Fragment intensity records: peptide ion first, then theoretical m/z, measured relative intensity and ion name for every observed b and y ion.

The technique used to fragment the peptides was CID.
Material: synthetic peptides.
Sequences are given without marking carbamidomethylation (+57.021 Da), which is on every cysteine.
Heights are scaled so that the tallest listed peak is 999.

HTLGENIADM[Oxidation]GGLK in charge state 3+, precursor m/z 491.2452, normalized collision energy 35
147.113 18 y1
205.113 18 b4^2+
239.114 12 b2
260.197 6 y2
261.141 8 y5^2+
269.635 9 b5^2+
318.655 28 y6^2+
326.656 82 b6^2+
352.198 33 b3
354.173 365 y7^2+
374.240 320 y4
383.198 852 b7^2+
409.219 44 b4
410.715 151 y8^2+
418.717 546 b8^2+
467.737 108 y9^2+
476.230 192 b9^2+
521.275 32 y5
532.258 3 y10^2+
538.262 72 b5
549.748 48 b10^2+
560.769 24 y11^2+
578.259 94 b11^2+
617.311 21 y12^2+
636.302 991 y6
652.305 572 b6
663.311 168 b13^2+
667.835 33 y13^2+
707.339 999 y7
765.389 495 b7
820.423 23 y8
836.426 9 b8
951.453 6 b9

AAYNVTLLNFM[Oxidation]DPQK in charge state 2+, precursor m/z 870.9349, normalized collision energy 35
275.171 3 y2
306.145 9 b3
372.224 197 y3
420.188 32 b4
448.203 8 y7^2+
487.251 212 y4
519.256 179 b5
561.287 6 y9^2+
620.304 83 b6
634.286 196 y5
661.345 10 y11^2+
718.366 117 y12^2+
733.388 276 b7
781.355 293 y6
799.898 126 y13^2+
835.416 18 y14^2+
846.472 541 b8
895.398 999 y7
960.515 139 b9
1008.482 709 y8
1107.583 108 b10
1121.566 280 y9
1222.614 544 y10
1254.619 174 b11
1321.682 52 y11
1369.646 148 b12
1435.725 18 y12
1466.698 3 b13
1594.757 82 b14

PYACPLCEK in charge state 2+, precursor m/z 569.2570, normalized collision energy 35
261.123 238 b2
275.139 1 y4^2+
276.155 38 y2
332.160 176 b3
403.680 16 y6^2+
436.186 60 y3
439.199 1 y7^2+
492.191 203 b4
520.731 44 y8^2+
549.270 17 y4
589.244 10 b5
646.323 471 y5
702.328 54 b6
806.354 368 y6
862.359 42 b7
877.391 999 y7
991.401 63 b8
1040.454 180 y8

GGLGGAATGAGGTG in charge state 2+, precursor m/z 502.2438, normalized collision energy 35
177.087 35 y2
228.134 61 b3
234.108 27 y3
285.156 76 b4
291.130 174 y4
342.177 77 b5
362.167 73 y5
413.214 426 b6
419.188 451 y6
484.251 999 b7
520.236 594 y7
585.299 362 b8
591.273 473 y8
642.321 80 b9
662.310 102 y9
713.358 772 b10
719.332 82 y10
770.379 91 b11
776.353 208 y11
827.401 141 b12
889.437 5 y12
928.448 11 b13

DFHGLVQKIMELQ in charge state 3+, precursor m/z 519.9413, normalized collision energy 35
147.076 14 y1
229.095 1 b4^2+
260.160 65 y2
263.103 2 b2
285.637 1 b5^2+
335.171 11 b6^2+
381.215 2 y6^2+
389.203 58 y3
399.201 21 b7^2+
400.162 11 b3
445.244 15 y7^2+
457.183 6 b4
463.248 52 b8^2+
494.778 6 y8^2+
520.244 1 y4
570.267 37 b5
585.310 265 b10^2+
633.328 28 y5
648.361 1 y11^2+
649.832 345 b11^2+
669.336 60 b6
706.374 999 b12^2+
761.423 25 y6
797.394 88 b7
889.481 9 y7
925.489 8 b8
1038.573 7 b9
1169.614 1 b10
1298.656 1 b11

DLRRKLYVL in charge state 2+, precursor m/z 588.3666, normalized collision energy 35
229.118 1 b2
231.170 4 y2
271.164 1 b4^2+
335.211 5 b5^2+
385.219 6 b3
391.753 5 b6^2+
394.234 3 y3
396.261 1 y6^2+
473.285 21 b7^2+
474.311 55 y7^2+
507.318 3 y4
522.819 75 b8^2+
530.853 999 y8^2+
541.320 6 b4
635.413 10 y5
669.415 2 b5
782.500 1 b6
791.514 10 y6
945.563 1 b7
947.615 1 y7
1044.631 1 b8
1060.699 1 y8

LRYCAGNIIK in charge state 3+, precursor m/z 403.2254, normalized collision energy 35
147.113 126 y1
187.144 7 y3^2+
217.132 16 b3^2+
244.166 19 y4^2+
260.197 127 y2
270.192 217 b2
297.147 254 b4^2+
308.195 78 y6^2+
332.665 489 b5^2+
361.176 194 b6^2+
373.281 162 y3
388.210 102 y7^2+
418.198 90 b7^2+
433.256 65 b3
469.742 328 y8^2+
474.740 311 b8^2+
487.324 233 y4
531.282 90 b9^2+
544.345 999 y5
547.792 160 y9^2+
593.286 138 b4
615.382 451 y6
664.324 68 b5
721.345 28 b6
775.413 11 y7
835.388 47 b7
938.476 1 y8
948.472 85 b8

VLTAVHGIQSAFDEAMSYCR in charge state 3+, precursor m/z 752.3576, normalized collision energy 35
213.160 3 b2
293.126 71 y4^2+
311.190 15 b6^2+
314.207 20 b3
335.150 131 y2
339.700 17 b7^2+
358.646 45 y5^2+
385.245 19 b4
394.165 4 y6^2+
396.242 3 b8^2+
460.272 42 b9^2+
484.313 58 b5
498.213 646 y3
503.788 39 b10^2+
516.200 43 y8^2+
539.306 98 b11^2+
585.245 999 y4
589.734 80 y9^2+
621.372 26 b6
625.252 62 y10^2+
668.768 90 y11^2+
670.354 244 b13^2+
678.393 68 b7
716.285 723 y5
732.798 234 y12^2+
734.875 641 b14^2+
770.394 660 b15^2+
787.323 360 y6
789.340 76 y13^2+
791.477 100 b8
886.380 82 y15^2+
916.365 121 y7
919.536 168 b9
935.914 39 y16^2+
960.962 445 b18^2+
1006.568 61 b10
1021.957 126 y18^2+
1031.392 271 y8
1040.977 112 b19^2+
1077.605 129 b11
1078.499 106 y19^2+
1178.460 142 y9
1224.674 70 b12
1249.498 14 y10
1336.530 4 y11
1339.700 19 b13

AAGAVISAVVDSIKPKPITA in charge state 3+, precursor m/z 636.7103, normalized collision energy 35
200.103 18 b3
271.140 76 b4
304.187 3 y3
370.208 95 b5
401.239 5 y4
477.803 23 y9^2+
483.293 69 b6
529.334 7 y5
535.316 31 y10^2+
570.325 54 b7
584.850 16 y11^2+
626.387 19 y6
641.362 4 b8
669.903 91 y13^2+
690.398 1 b15^2+
713.419 378 y14^2+
740.430 11 b9
754.446 4 b16^2+
754.482 4 y7
769.961 999 y15^2+
802.972 8 b17^2+
819.495 620 y16^2+
839.499 13 b10
855.014 44 y17^2+
859.514 5 b18^2+
867.566 4 y8
883.525 544 y18^2+
910.038 7 b19^2+
919.043 5 y19^2+
954.525 12 b11
954.598 12 y9
1041.557 1 b12
1069.625 2 y10
1154.642 2 b13
1282.737 1 b14

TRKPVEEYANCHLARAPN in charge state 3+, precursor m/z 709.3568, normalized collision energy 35
230.114 101 y2
242.156 10 b4^2+
258.156 48 b2
301.151 54 y3
321.190 7 y6^2+
356.211 10 b6^2+
386.251 53 b3
389.720 147 y7^2+
457.252 227 y4
469.735 62 y8^2+
483.304 19 b4
502.264 69 b8^2+
526.756 117 y9^2+
528.289 668 y5
537.783 111 b9^2+
562.275 91 y10^2+
582.372 61 b5
594.804 148 b10^2+
641.373 583 y6
643.807 284 y11^2+
674.819 222 b11^2+
711.415 19 b6
743.349 601 b12^2+
772.849 18 y13^2+
778.432 458 y7
799.891 794 b13^2+
822.383 44 y14^2+
835.409 388 b14^2+
840.457 246 b7
870.910 117 y15^2+
913.460 451 b15^2+
934.957 496 y16^2+
938.463 176 y8
948.979 999 b16^2+
997.505 15 b17^2+
1003.521 62 b8
1052.505 110 y9
1074.558 115 b9
1123.542 49 y10
1188.601 118 b10
1286.606 11 y11
1348.631 33 b11
1415.648 2 y12
1544.691 2 y13
1643.760 2 y14

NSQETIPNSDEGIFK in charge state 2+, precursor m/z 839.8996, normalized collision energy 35
294.181 11 y2
330.141 11 b3
398.198 3 y7^2+
407.265 3 y3
455.219 4 y8^2+
459.183 25 b4
464.287 8 y4
503.746 1 y9^2+
560.231 30 b5
560.288 30 y10^2+
593.329 13 y5
673.315 164 b6
675.333 5 y12^2+
708.356 8 y6
739.362 29 y13^2+
770.368 15 b7
782.878 8 y14^2+
795.388 15 y7
884.411 2 b8
909.431 15 y8
971.443 3 b9
1006.484 999 y9
1086.470 6 b10
1119.568 58 y10
1215.512 6 b11
1220.616 53 y11
1272.534 2 b12
1349.658 25 y12
1385.618 21 b13
1477.717 1 y13
1532.686 12 b14

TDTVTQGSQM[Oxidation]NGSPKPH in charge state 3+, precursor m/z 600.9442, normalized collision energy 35
191.116 1 y3^2+
217.082 49 b2
239.642 7 y4^2+
253.130 15 y2
283.158 9 y5^2+
311.669 4 y6^2+
318.130 48 b3
368.690 7 y7^2+
381.224 10 y3
417.198 44 b4
442.208 19 y8^2+
478.277 58 y4
506.237 21 y9^2+
518.246 62 b5
549.753 73 y10^2+
565.309 25 y5
578.264 487 y11^2+
622.331 15 y6
642.294 183 y12^2+
646.304 44 b6
692.817 999 y13^2+
703.326 12 b7
736.374 16 y7
742.352 155 y14^2+
774.852 7 b15^2+
790.358 6 b8
792.875 646 y15^2+
823.378 27 b16^2+
850.389 34 y16^2+
883.409 4 y8
918.416 3 b9
1011.468 1 y9
1065.452 2 b10
1098.500 1 y10
1155.521 2 y11
1179.495 2 b11
1236.516 1 b12
1283.580 1 y12
1323.548 1 b13

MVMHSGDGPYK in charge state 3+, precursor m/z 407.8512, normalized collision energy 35
147.113 13 y1
204.118 33 y3^2+
231.116 159 b2
250.111 30 b4^2+
290.142 5 y5^2+
310.176 11 y2
318.653 1 y6^2+
322.138 16 b6^2+
362.157 65 b3
362.169 65 y7^2+
379.652 128 b7^2+
408.162 2 b8^2+
430.698 83 y8^2+
456.689 8 b9^2+
464.250 51 y4
496.219 836 y9^2+
499.216 23 b4
538.220 25 b10^2+
545.753 999 y10^2+
579.277 16 y5
586.248 4 b5
636.299 11 y6
643.269 3 b6
723.331 54 y7
815.317 3 b8
860.390 16 y8